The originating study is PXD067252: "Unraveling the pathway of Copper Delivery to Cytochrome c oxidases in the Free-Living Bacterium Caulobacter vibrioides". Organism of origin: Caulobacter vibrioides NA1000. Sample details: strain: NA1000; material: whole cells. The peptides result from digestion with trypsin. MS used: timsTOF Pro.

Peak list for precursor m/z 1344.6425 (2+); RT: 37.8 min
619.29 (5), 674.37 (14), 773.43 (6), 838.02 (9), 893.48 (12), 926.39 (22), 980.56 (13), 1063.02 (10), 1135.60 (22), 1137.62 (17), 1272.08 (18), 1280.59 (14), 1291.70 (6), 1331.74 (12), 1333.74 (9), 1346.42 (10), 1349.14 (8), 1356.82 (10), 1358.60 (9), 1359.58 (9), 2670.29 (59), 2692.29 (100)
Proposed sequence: AQFSMVYDHYDPVPQHVADEVIK
Conf.: 60%
Peak identities:
674.37 y6
773.43 y7
1135.60 y10
1331.74 y12
893.48 y8-17